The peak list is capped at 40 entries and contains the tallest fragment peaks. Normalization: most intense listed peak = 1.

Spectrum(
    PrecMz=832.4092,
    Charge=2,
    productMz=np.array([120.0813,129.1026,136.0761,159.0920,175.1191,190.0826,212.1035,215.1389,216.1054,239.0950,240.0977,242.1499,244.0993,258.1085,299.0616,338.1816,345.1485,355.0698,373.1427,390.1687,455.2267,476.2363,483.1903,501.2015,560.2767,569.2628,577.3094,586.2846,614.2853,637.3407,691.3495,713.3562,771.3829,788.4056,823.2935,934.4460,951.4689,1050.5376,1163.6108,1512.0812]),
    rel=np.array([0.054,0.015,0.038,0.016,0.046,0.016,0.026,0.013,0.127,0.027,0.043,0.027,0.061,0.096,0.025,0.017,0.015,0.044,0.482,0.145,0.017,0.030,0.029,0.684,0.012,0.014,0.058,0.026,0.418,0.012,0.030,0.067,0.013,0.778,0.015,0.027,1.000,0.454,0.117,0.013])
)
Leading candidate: LM[+15.9949]EQ[-17.0265]LVYPNPAAYR
Estimated confidence: 70%
Measured neutral mass: 1662.804 Da
Peaks accounted for:
175.1191 y1 +R
338.1816 y2 +Y
577.3094 y5 +PAA
691.3495 y6 +N
788.4056 y7 +P
951.4689 y8 +Y
476.2363 y8 2+
1050.5376 y9 +V
1163.6108 y10 +L
390.1687 b3 +LM[+15.9949]E
501.2015 b4 +Q[-17.0265]
614.2853 b5 +L
713.3562 b6 +V
771.3829 y7-NH3
934.4460 y8-NH3
483.1903 b4-H2O
212.1035 int. PN
136.0761 imm Y

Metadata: The sample was taken from Arabidopsis thaliana. The sample: strain: Col-0; material: root; treatment: biotin 150 µM, 1 h; extract: streptavidin pull-down of biotinylated proteins. The protease used was trypsin. MS used: Q Exactive HF. Where isotope peaks gave a fragment's charge, it was converted to its singly charged m/z.